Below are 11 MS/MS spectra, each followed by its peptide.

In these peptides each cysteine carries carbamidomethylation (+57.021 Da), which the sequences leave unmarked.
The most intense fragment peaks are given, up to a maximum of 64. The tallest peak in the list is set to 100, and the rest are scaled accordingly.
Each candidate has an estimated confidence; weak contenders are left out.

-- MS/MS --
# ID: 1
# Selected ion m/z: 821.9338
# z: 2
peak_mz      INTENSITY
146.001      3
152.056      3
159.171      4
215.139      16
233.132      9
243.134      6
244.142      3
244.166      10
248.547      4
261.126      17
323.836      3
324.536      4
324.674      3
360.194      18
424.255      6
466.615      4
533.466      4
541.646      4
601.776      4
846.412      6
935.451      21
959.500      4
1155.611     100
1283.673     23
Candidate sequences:
1) M[+15.9949]LVGAPVIGLNDSGGAR: 0.90
Interpreted peaks: 233.132 (a2) | 261.126 (b2) | 360.194 (b3) | 424.255 (b5-CH4SO) | 846.412 (y9) | 959.500 (y10) | 1155.611 (y12) | 1283.673 (b13)

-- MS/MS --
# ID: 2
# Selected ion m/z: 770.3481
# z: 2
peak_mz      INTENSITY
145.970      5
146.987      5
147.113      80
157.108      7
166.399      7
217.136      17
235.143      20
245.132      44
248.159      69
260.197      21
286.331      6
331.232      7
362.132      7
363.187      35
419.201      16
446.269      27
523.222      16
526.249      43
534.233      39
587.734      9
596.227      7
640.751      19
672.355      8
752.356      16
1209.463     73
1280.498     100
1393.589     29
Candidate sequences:
1) RFDDNEESTN[+0.9840]AIK: 0.90
Interpreted peaks: 147.113 (y1) | 260.197 (y2) | 331.232 (y3) | 419.201 (b3) | 446.269 (y4) | 534.233 (b4) | 596.227 (b10-H2O++) | 640.751 (b11++) | 1209.463 (b10) | 1280.498 (b11) | 1393.589 (b12)

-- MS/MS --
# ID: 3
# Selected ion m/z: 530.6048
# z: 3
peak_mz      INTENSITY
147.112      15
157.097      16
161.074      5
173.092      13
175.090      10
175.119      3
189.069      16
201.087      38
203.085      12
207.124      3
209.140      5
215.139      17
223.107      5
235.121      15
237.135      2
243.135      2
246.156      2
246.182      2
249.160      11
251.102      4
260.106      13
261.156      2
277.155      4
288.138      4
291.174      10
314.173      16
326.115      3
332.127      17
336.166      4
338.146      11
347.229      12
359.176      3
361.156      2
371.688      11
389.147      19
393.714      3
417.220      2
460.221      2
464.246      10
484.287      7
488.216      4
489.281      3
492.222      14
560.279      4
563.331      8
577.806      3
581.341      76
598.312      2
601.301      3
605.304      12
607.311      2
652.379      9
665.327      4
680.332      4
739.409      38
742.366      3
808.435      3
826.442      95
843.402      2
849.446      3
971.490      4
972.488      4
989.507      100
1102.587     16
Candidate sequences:
1) VGMAEIYSSAPHTVK: 0.99
Interpreted peaks: 147.112 (y1) | 157.097 (b2) | 161.074 (int(GM-CO)) | 173.092 (int(AE-CO)) | 175.090 (int(MA-CO)) | 189.069 (int(GM)) | 201.087 (int(AE)) | 203.085 (int(MA)) | 207.124 (int(PH-CO)) | 215.139 (int(EI-CO)) | 223.107 (int(YS-CO)) | 235.121 (int(PH)) | 243.135 (int(EI)) | 246.182 (y2) | 249.160 (int(IY-CO)) | 251.102 (int(YS)) | 260.106 (int(GMA)) | 277.155 (int(IY)) | 288.138 (b3) | 291.174 (y5++) | 314.173 (int(AEI)) | 332.127 (int(MAE)) | 336.166 (int(PHT)) | 347.229 (y3) | 359.176 (b4) | 389.147 (int(GMAE)) | 460.221 (a5) | 484.287 (y4) | 488.216 (b5) | 563.331 (y5-H2O) | 581.341 (y5) | 601.301 (b6) | 607.311 (y11-H2O++) | 652.379 (y6) | 739.409 (y7) | 808.435 (y8-H2O) | 826.442 (y8) | 971.490 (y9-H2O) | 972.488 (y9-NH3) | 989.507 (y9) | 1102.587 (y10)

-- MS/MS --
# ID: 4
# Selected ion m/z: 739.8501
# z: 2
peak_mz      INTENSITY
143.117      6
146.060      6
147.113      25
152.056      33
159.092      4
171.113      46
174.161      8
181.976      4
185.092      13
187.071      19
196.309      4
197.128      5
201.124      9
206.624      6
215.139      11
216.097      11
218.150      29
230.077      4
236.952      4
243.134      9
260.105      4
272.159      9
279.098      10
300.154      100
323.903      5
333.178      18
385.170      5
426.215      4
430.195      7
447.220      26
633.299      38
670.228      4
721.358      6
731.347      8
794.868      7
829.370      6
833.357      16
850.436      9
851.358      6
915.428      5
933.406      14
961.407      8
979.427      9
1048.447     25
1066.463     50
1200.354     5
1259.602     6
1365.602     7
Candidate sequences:
1) LGELSQW[+31.9898]WNDAK: 0.90
Interpreted peaks: 143.117 (a2) | 147.113 (y1) | 159.092 (W immonium) | 171.113 (b2) | 187.071 (int(GE)) | 201.124 (y2-NH3) | 215.139 (int(EL-CO)) | 216.097 (int(SQ)) | 218.150 (y2) | 230.077 (int(ND)) | 243.134 (int(EL)) | 272.159 (a3) | 300.154 (b3) | 333.178 (y3) | 430.195 (y4-NH3) | 447.220 (y4) | 633.299 (y5) | 829.370 (b7-NH3) | 833.357 (y6-H2O) | 851.358 (y6) | 961.407 (y7-H2O) | 979.427 (y7) | 1048.447 (y8-H2O) | 1066.463 (y8) | 1365.602 (y11)

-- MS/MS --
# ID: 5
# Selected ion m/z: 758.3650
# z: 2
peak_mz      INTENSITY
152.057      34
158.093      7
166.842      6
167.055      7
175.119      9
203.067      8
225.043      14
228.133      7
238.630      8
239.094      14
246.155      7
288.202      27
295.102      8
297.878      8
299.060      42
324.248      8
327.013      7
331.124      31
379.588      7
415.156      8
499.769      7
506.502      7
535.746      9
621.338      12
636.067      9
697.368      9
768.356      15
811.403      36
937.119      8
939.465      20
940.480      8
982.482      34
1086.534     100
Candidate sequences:
1) SDAGVFQNLS[+27.9949]FFR: 0.85
Interpreted peaks: 158.093 (y1-NH3) | 175.119 (y1) | 203.067 (b2) | 228.133 (int(NL)) | 331.124 (b4) | 697.368 (y5) | 811.403 (y6) | 939.465 (y7) | 1086.534 (y8)

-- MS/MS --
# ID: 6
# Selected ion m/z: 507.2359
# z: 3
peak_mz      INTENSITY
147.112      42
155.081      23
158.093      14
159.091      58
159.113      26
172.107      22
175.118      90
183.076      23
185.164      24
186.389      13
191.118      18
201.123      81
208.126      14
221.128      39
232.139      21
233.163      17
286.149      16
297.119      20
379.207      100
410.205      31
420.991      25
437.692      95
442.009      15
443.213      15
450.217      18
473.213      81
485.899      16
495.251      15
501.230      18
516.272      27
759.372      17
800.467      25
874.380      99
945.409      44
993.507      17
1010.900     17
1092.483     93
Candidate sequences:
1) QADIFADS[+27.9949]QHFGR: 0.85
Interpreted peaks: 158.093 (y1-NH3) | 172.107 (a2) | 175.118 (y1) | 183.076 (b2-NH3) | 232.139 (y2) | 297.119 (b3-H2O) | 379.207 (y3) | 410.205 (b4-H2O) | 437.692 (y7++) | 473.213 (y8++) | 501.230 (p-H2O+++) | 516.272 (y4) | 874.380 (y7) | 945.409 (y8) | 1092.483 (y9)

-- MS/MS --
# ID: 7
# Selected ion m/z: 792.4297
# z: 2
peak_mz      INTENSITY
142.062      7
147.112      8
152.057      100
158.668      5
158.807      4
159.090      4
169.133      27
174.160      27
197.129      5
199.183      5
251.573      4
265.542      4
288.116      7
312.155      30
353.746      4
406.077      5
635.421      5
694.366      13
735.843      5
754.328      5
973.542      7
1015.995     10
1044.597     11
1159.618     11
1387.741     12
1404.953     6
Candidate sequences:
1) PVDLDAVKVELEEK: 0.90
Interpreted peaks: 147.112 (y1) | 169.133 (a2) | 197.129 (b2) | 312.155 (b3) | 694.366 (y12++) | 973.542 (y8) | 1044.597 (y9) | 1159.618 (y10) | 1387.741 (y12)

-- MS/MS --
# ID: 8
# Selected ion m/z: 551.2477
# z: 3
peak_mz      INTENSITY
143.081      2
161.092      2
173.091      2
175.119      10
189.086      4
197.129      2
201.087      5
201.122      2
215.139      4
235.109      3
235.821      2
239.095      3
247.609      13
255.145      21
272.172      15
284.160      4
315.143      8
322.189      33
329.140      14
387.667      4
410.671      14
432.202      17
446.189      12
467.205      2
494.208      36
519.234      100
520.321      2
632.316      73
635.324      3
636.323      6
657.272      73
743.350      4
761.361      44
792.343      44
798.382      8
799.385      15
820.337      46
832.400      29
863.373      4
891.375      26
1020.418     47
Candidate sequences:
1) [+27.9949]-HRGDYYAEISCPR: 0.90
Interpreted peaks: 173.091 (int(AE-CO)) | 175.119 (y1) | 201.087 (int(AE)) | 201.122 (int(IS)) | 235.109 (int(YA)) | 239.095 (b4-NH3++) | 247.609 (b4++) | 255.145 (y2-NH3) | 272.172 (y2) | 329.140 (b5++) | 410.671 (b6++) | 432.202 (y3) | 446.189 (b7++) | 494.208 (b4) | 519.234 (y4) | 632.316 (y5) | 657.272 (b5) | 743.350 (y6-H2O) | 761.361 (y6) | 792.343 (a6) | 820.337 (b6) | 832.400 (y7) | 891.375 (b7) | 1020.418 (b8)

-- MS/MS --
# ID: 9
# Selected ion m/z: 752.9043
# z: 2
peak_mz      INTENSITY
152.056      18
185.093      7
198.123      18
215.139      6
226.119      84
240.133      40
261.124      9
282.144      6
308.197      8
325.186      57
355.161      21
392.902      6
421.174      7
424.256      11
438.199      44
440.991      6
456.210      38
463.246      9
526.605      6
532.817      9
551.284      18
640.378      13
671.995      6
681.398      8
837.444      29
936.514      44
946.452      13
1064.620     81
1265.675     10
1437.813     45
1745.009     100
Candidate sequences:
1) [+26.0157]-VNDTIVFNISTQK: 0.90
Interpreted peaks: 240.133 (b2) | 355.161 (b3) | 438.199 (b4-H2O) | 456.210 (b4) | 463.246 (y4) | 551.284 (b5-H2O) | 837.444 (y7) | 936.514 (y8) | 1265.675 (y11)

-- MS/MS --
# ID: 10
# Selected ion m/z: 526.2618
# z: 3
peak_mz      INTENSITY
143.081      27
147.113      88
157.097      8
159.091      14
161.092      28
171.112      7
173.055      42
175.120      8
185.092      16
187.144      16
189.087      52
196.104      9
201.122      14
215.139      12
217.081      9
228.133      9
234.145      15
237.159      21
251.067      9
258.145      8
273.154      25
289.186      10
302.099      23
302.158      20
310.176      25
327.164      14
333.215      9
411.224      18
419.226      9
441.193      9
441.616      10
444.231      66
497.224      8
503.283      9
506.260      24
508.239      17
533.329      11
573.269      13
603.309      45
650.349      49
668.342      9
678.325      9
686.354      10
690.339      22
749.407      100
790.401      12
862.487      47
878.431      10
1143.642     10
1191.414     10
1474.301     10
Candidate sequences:
1) M[+15.9949]PNITLAESPSGTNK selected as M+1: 0.90
2) MP[+15.9949]NITLAESPSGTNK selected as M+1: 0.10
Too few site-determining ions to place the modification firmly.
Interpreted peaks (top candidate): 147.113 (y1) | 302.158 (y6++) | 419.226 (y4) | 506.260 (y5) | 573.269 (b5) | 603.309 (y6) | 668.342 (b6-H2O) | 686.354 (b6) | 690.339 (y7)

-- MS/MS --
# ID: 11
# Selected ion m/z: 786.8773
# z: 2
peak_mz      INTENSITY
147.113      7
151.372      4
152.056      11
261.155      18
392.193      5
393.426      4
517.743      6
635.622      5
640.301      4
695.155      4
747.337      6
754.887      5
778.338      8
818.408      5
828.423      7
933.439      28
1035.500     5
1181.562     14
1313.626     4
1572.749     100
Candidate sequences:
1) RYEQQLN[+0.9840]TFMNK: 0.95
Interpreted peaks: 147.113 (y1) | 261.155 (y2) | 392.193 (y3) | 517.743 (b8++) | 640.301 (y5) | 818.408 (b6) | 933.439 (b7) | 1181.562 (b9)

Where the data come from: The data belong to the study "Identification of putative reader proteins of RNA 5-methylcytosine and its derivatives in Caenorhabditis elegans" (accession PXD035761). In terms of species, the sample is from Caenorhabditis elegans. Whole-worm lysate pulldown with biotinylated modified RNA baits; TCEP reduction, iodoacetamide alkylation, Lys-C/trypsin digestion, C18 desalting; nano RP-LC (50 cm EASY-Spray C18, 4 h gradient) on Q Exactive, DDA top-15 HCD; MaxQuant, iBAQ. Proteins were cut into peptides with trypsin. The measurements were made on Q Exactive. Multiply charged fragments may be listed at their singly charged m/z, since the data were charge-deconvoluted.